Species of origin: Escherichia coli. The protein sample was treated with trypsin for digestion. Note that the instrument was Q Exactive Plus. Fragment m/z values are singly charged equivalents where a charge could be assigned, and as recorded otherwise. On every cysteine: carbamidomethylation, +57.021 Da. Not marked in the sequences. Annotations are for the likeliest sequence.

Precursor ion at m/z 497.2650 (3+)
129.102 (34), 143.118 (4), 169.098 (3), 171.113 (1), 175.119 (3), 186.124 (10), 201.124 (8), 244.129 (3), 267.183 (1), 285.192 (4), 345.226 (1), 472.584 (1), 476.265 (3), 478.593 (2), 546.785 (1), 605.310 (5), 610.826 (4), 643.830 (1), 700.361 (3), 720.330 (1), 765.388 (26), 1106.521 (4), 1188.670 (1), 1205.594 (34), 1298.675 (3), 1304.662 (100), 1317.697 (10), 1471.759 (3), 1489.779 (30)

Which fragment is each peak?
| m/z | ion |
|---|---|
| 175.119 | y1 |
| 345.226 | y3 |
| 476.265 | y4 |
| 605.310 | y5 |
| 720.330 | y6 |
| 1106.521 | y9 |
| 1205.594 | y10 |
| 1304.662 | y11 |
| 186.124 | b2 |
| 285.192 | b3 |
| 643.830 | y11-H2O²⁺ |
| 169.098 | b2-NH3 |
| 267.183 | b3-H2O |
| 1489.779 | precursor |
| 143.118 | internal GL-CO |
| 171.113 | internal GL |

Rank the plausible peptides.
GKVVRTEDEMGLR, 99%

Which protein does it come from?
tRNA-2-methylthio-N(6)-dimethylallyladenosine synthase (miaB, P0AEI3), residues 437 to 449.

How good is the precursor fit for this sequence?
The error is +0.9 ppm relative to the theoretical m/z of 497.2646.

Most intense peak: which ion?
What appears at m/z 1304.662 is y11, namely the last 11 residues (VVRTEDEMGLR), charge 1+.

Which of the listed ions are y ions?
y1, y3, y4, y5, y6, y9, y10 and y11.